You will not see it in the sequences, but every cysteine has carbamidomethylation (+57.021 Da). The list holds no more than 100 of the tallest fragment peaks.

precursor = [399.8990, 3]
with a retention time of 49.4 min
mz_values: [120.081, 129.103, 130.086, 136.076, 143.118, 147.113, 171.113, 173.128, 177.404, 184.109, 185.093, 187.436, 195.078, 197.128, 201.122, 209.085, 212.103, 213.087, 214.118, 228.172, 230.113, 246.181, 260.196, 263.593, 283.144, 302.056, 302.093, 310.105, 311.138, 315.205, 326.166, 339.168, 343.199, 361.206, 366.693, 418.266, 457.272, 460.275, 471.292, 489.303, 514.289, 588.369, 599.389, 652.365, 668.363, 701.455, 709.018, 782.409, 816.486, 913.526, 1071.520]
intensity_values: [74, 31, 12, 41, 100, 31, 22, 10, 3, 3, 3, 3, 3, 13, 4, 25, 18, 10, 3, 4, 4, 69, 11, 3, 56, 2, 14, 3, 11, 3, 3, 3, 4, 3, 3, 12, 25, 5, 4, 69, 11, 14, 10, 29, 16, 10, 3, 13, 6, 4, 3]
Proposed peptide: AVNPDIKVDVK (high, 99%)
Monoisotopic mass: 1196.6765 Da
Share of listed intensity explained: 44%
Bond coverage: 9 of 10
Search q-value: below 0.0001
Protein: BMP family ABC transporter substrate-binding protein (BSQ49_11380, A0A3Q8CY96)
Location: 187-197
Taxon: Liquorilactobacillus hordei
Observed mass: 1196.675 Da
Residues whose order the peaks leave open: A1-V2
Fragment annotation:
129.103  y1-H2O
130.086  y1-NH3
143.118  a2
147.113  y1
171.113  b2
228.172  y2-H2O
246.181  y2
343.199  y3-H2O
361.206  y3
457.272  y8++
460.275  y4
514.289  y9++
588.369  y5
668.363  internal PDIKVD
701.455  y6
816.486  y7
913.526  y8

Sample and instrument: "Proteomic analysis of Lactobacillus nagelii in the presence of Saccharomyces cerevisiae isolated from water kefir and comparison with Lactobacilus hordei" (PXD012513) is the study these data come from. Sample conditions: organism: Liquorilactobacillus hordei; strain: TMW 1.1822; material: whole culture cells; treatment: none (single culture); time: 10 hour; medium: water kefir medium. The proteins underwent trypsin digestion. Instrument: Q Exactive HF; fragmentation: HCD.